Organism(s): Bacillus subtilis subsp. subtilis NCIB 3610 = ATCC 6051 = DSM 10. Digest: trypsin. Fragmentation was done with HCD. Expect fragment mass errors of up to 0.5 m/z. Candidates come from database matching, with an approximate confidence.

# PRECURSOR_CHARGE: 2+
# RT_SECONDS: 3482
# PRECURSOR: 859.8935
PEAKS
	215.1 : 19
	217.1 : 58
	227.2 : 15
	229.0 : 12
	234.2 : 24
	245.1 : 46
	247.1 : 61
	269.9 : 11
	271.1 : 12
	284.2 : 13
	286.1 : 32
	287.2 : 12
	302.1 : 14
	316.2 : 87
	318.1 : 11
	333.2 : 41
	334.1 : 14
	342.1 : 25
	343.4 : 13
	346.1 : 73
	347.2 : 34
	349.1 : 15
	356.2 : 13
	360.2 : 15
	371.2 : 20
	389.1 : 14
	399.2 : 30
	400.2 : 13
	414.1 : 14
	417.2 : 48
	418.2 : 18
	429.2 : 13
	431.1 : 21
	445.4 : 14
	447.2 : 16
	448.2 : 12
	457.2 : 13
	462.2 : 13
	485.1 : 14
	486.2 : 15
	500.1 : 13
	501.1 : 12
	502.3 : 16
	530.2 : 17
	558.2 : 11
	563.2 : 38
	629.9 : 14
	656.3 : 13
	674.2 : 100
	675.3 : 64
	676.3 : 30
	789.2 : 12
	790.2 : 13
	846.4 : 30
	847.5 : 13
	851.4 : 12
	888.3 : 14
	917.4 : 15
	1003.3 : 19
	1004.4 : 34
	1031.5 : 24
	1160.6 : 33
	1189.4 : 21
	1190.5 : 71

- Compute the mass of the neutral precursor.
  In daltons, 1717.772, from (m/z − 1.00728) × 2.

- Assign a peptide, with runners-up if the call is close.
  MDVALWDVDPEDWK 0.99

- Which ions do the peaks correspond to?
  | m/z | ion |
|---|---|
| 229.0 | b_2-H2O |
| 247.1 | b_2 |
| 316.2 | y_2-NH3 |
| 318.1 | a_3 |
| 333.2 | y_2 |
| 346.1 | b_3 |
| 389.1 | a_4 |
| 399.2 | b_4-H2O |
| 417.2 | b_4 |
| 418.2 | b_4 M+1 |
| 448.2 | y_3 |
| 502.3 | a_5 or y_8++ |
| 530.2 | b_5 |
| 656.3 | y_5-H2O |
| 674.2 | y_5 |
| 789.2 | y_6 |
| 888.3 | y_7 |
| 1003.3 | y_8 |
| 1189.4 | y_9 |